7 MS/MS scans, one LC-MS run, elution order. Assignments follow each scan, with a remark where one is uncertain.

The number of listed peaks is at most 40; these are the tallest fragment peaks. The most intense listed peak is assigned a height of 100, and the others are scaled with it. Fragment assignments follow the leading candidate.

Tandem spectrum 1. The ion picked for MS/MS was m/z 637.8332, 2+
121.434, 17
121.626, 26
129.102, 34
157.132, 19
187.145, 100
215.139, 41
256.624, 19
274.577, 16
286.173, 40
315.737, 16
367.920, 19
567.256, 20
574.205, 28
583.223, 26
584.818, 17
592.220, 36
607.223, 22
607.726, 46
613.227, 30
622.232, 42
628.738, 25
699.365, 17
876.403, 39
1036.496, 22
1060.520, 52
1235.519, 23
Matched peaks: [(876.403, "y8"), (1060.520, "y10 +AI"), (215.139, "b2 +TI"), (286.173, "b3 +A"), (129.102, "y1-H2O"), (187.145, "a2")]
Peptide: TIAISTEHSSTK
Reliability: 90%
Precursor neutral mass: 1273.652 Da

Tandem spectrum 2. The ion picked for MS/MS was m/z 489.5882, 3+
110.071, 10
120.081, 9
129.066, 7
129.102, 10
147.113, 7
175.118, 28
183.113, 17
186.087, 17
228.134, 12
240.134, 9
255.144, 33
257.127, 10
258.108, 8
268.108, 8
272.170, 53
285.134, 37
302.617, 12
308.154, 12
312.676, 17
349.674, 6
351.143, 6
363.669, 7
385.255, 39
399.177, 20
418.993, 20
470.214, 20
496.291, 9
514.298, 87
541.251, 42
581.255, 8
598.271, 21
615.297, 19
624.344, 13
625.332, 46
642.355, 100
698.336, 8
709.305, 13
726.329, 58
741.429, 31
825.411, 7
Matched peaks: [(175.118, "y1 +R"), (272.170, "y2 +P"), (385.255, "y3 +L"), (514.298, "y4 +E"), (642.355, "y5 +Q"), (741.429, "y6 +V"), (285.134, "b2 +FH"), (399.177, "b3 +N"), (470.214, "b4 +A"), (541.251, "b5 +A"), (598.271, "b6 +G"), (726.329, "b7 +Q"), (363.669, "b7 2+"), (255.144, "y2-NH3"), (496.291, "y4-H2O"), (624.344, "y5-H2O"), (625.332, "y5-NH3"), (312.676, "y5-H2O 2+"), (709.305, "b7-NH3"), (698.336, "a7"), (129.066, "internal AG"), (186.087, "internal NA"), (228.134, "internal QV"), (258.108, "internal QE"), (110.071, "H immonium"), (120.081, "F immonium")]
Peptide: FHNAAGQVQELPR
Reliability: 99%
Precursor neutral mass: 1465.743 Da

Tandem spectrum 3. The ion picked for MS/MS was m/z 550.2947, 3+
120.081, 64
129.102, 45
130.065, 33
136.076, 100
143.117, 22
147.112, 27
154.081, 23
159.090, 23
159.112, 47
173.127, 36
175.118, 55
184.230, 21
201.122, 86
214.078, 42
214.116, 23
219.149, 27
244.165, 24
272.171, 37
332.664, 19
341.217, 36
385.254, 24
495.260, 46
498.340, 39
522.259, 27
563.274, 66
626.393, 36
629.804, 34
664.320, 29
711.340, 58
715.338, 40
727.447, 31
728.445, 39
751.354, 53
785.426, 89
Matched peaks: [(175.118, "y1 +R"), (563.274, "y5"), (664.320, "y6 +T"), (332.664, "y6 2+"), (751.354, "y7 +S"), (201.122, "b2 +SL"), (785.426, "b6"), (173.127, "a2"), (159.090, "W immonium")]
Peptide: SLRLWELSTGETTR
Reliability: 90%
Precursor neutral mass: 1647.862 Da

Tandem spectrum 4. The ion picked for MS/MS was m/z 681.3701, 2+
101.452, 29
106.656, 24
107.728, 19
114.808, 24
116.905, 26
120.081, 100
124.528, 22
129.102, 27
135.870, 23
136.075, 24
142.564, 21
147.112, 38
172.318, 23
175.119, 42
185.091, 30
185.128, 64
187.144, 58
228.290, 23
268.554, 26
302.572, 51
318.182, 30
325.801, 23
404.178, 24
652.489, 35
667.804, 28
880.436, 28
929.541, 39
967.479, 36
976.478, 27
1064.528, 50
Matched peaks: [(147.112, "y1 +K"), (880.436, "y8"), (967.479, "y9 +S"), (1064.528, "y10 +P"), (185.128, "b2 +IA"), (129.102, "y1-H2O"), (120.081, "F immonium")]
Peptide: IALPSFDGEALTK
Reliability: 90%
Precursor neutral mass: 1360.726 Da

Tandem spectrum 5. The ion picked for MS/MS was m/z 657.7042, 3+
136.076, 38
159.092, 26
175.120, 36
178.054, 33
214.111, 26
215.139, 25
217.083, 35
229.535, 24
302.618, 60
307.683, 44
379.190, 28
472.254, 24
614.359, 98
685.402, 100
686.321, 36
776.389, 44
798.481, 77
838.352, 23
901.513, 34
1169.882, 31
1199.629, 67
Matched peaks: [(175.120, "y1 +R"), (614.359, "y6"), (307.683, "y6 2+"), (685.402, "y7 +A"), (798.481, "y8 +I"), (776.389, "b7"), (136.076, "Y immonium")]
Peptide: EGAKYNIIANVIAPIAASR
Reliability: 90%
Precursor neutral mass: 1970.091 Da

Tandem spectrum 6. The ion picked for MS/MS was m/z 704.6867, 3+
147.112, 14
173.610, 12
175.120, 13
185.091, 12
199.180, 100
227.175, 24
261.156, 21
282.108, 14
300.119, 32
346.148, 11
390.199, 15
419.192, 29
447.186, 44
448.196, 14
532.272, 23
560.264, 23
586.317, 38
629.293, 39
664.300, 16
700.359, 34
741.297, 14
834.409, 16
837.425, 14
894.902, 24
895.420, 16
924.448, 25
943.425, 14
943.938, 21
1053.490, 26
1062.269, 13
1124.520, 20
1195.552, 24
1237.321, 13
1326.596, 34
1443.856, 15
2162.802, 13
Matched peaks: [(147.112, "y1 +K"), (261.156, "y3 +GG"), (390.199, "y4 +E"), (586.317, "y6 +PV"), (700.359, "y7 +N"), (837.425, "y8 +H"), (924.448, "y9 +S"), (1053.490, "y10 +E"), (1124.520, "y11 +A"), (1195.552, "y12 +A"), (1326.596, "y13 +M"), (894.902, "y17 2+"), (943.425, "y18 2+ +P"), (629.293, "y18 3+"), (227.175, "b2 +LI"), (199.180, "a2"), (185.091, "internal PS"), (282.108, "internal PSD-H2O"), (300.119, "internal PSD"), (447.186, "internal PSDF"), (560.264, "internal PSDFI")]
Peptide: LIPSDFIMAAESHNPVEGGK
Reliability: 99%
Precursor neutral mass: 2111.038 Da

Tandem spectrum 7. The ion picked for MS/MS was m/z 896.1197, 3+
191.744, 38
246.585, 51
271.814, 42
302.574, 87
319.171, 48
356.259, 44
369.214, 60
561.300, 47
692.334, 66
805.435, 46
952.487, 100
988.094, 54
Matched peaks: [(319.171, "y3 +GSR"), (561.300, "y5 +IE"), (692.334, "y6 +M"), (805.435, "y7 +L"), (952.487, "y8 +F"), (369.214, "b4-H2O")]
Peptide: TALTILSQATADSEQGFFLMIEGSR
Reliability: 60%
Precursor neutral mass: 2685.337 Da

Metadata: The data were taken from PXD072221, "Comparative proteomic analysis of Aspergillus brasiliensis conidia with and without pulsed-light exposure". In terms of species, the sample is from Aspergillus brasiliensis CBS 101740. Recorded for this sample: strain: CBS 101740; material: conidia; treatment: untreated control; dose: 0 J/cm2. Digestion of the proteins employed trypsin. Which instrument? Q Exactive HF.